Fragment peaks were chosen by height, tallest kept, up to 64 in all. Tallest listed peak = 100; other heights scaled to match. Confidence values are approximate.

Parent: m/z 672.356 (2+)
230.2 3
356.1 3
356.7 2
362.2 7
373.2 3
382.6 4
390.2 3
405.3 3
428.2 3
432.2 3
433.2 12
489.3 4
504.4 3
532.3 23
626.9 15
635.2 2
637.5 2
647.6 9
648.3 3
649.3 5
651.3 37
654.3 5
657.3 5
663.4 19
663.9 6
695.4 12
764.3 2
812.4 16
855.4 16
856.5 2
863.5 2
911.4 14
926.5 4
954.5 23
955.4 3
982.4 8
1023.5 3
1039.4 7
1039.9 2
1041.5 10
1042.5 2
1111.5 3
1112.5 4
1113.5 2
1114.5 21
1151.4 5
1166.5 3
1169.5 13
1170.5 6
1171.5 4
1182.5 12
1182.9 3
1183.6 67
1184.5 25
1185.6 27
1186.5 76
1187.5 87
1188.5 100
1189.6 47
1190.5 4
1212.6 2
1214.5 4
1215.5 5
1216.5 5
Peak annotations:
* 362.2 = b1
* 373.2 = y3-NH3
* 390.2 = y3
* 405.3 = a2
* 433.2 = b2
* 489.3 = y4
* 504.4 = a3
* 532.3 = b3
* 649.3 = y5
* 663.4 = parent-H2O(2+)
* 695.4 = b4
* 812.4 = y6
* 855.4 = b5
* 856.5 = b5+i
* 911.4 = y7
* 926.5 = a6
* 954.5 = b6
* 955.4 = b6+i
* 982.4 = y8
* 1023.5 = b7-H2O
* 1041.5 = b7
* 1042.5 = b7+i
* 1169.5 = b8
* 1170.5 = b8+i
First choice: (tmtpro)-GAVYC(cam)VSQR - almost certain, 99%
Formula: C51[13C]7H95N15[15N]2O17S; Calculated monoisotopic mass: 1342.6988 Da; Bond coverage: 8 of 8; Precursor neutral mass: 1342.697 Da

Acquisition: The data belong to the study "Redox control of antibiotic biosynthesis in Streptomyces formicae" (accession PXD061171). The origin of the sample is Streptomyces formicae. Experimental condition: material: whole-cell biomass; medium: SFM agar; time: 5 days growth. The proteins underwent trypsin digestion. The spectra come from Orbitrap Eclipse, and fragmentation was by CID. Fragment tolerance: 0.5 m/z.